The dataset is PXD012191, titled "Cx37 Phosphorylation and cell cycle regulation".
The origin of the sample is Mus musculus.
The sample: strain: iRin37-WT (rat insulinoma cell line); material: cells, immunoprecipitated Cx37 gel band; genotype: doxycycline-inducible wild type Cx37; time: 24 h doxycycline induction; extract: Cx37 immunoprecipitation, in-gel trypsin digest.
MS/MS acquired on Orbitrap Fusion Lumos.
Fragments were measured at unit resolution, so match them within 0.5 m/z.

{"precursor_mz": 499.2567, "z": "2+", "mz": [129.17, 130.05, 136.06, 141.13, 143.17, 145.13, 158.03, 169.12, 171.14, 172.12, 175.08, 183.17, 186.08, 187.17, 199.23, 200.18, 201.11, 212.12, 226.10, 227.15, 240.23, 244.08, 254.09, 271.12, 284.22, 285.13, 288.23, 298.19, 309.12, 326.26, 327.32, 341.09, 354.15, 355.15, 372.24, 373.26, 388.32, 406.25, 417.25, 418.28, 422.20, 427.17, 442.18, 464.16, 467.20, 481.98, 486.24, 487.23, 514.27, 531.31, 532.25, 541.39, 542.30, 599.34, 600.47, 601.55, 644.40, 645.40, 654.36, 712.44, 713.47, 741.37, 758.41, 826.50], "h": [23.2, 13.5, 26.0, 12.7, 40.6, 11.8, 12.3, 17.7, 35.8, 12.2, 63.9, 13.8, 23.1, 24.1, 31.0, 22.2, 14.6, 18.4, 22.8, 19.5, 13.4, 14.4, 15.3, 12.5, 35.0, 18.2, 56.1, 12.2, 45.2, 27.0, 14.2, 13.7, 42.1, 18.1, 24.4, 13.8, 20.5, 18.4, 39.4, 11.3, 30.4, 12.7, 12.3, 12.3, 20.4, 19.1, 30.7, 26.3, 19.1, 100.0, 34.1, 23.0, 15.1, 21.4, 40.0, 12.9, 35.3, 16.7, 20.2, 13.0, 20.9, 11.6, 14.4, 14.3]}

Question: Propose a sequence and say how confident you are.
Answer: [Ammonia-loss]-QGANINEIR [near certain, 99%]

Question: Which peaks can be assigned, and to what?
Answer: 141.13 (a2), 169.12 (b2), 175.08 (y1), 212.12 (a3), 240.23 (b3), 288.23 (y2), 354.15 (b4), 417.25 (y3), 418.28 (y3 iso1), 467.20 (b5), 514.27 (y4-NH3), 531.31 (y4), 532.25 (y4 iso1), 644.40 (y5), 645.40 (y5 iso1), 741.37 (y6-NH3), 758.41 (y6)

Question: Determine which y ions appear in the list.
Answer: y1, y2, y3, y4, y5 and y6.

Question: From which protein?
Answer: Poly(rC)-binding protein 1 (Pcbp1, P60335), residues 298 to 306.